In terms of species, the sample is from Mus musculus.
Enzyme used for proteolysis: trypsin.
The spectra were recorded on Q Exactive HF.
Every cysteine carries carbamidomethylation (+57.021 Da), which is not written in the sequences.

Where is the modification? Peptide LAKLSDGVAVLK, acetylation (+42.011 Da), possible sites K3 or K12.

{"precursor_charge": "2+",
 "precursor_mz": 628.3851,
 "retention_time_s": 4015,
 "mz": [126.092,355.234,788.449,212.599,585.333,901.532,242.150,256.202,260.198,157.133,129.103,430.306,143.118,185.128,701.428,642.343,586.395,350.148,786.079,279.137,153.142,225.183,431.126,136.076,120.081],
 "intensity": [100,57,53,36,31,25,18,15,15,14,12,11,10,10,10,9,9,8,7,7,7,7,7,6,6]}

On the basis of b3 at 355.234, y8 at 788.449 and y9 at 901.532, the site that fits is K3, not K12. The modified site is K3, giving LAK[+42.0106]LSDGVAVLK.

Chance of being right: 99%
Ions assigned: imm(K(ac)-NH3) (126.092) | y1-H2O (129.103) | imm(K(ac)) (143.118) | a2 (157.133) | b2 (185.128) | int(AK[+42.0106]) (242.150) | y2 (260.198) | b3 (355.234) | y4 (430.306) | y6 (586.395) | y7 (701.428) | y8 (788.449) | y9 (901.532)